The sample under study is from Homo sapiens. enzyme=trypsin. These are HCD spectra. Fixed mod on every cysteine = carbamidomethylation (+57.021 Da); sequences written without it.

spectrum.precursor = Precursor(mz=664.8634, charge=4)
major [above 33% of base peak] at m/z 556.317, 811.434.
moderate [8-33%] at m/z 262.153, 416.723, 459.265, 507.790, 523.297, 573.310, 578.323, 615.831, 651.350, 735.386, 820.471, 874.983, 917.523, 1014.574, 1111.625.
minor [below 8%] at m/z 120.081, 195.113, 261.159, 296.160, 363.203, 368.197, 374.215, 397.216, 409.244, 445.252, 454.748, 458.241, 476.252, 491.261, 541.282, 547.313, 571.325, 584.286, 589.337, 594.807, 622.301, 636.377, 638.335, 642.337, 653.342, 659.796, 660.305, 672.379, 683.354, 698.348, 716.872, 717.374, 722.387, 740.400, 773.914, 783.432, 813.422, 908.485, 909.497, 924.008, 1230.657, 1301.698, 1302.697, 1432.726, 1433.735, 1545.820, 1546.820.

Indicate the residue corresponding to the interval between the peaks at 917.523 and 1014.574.
The peaks are 97.051 apart, matching proline (P) with residue mass 97.053.

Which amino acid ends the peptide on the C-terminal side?
Arginine (R)

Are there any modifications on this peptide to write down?
No, nothing to report.

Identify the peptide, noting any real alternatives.
IPPTPFSAPPPAGAMIPPPPSLPGPPR (98%)

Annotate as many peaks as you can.
523.297 = y5 | 262.153 = y5++ | 636.377 = y6 | 820.471 = y8 | 917.523 = y9 | 459.265 = y9++ | 1014.574 = y10 | 507.790 = y10++ | 1111.625 = y11 | 556.317 = y11++ | 874.983 = y18++ | 409.244 = b4 | 740.400 = b7 | 811.434 = b8 | 908.485 = b9 | 1230.657 = b13 | 1301.698 = b14 | 1432.726 = b15 | 1545.820 = b16 | 547.313 = y11-H2O++ | 722.387 = b7-H2O | 195.113 = internal PP | 296.160 = internal PPT | 363.203 = internal APPP | 476.252 = internal PPPPS | 491.261 = internal PPPAGA | 541.282 = internal PAGAMI | 589.337 = internal PPPPSL | 120.081 = imm F | 1302.697 = b14 isotope | 1433.735 = b15 isotope | 1546.820 = b16 isotope

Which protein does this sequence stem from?
U1 small nuclear ribonucleoprotein C (SNRPC, P09234), residues 62 to 88.

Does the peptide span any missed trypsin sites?
Count: 0.

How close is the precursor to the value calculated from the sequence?
By calculation the m/z is 664.8635, which means an error of -0.1 ppm.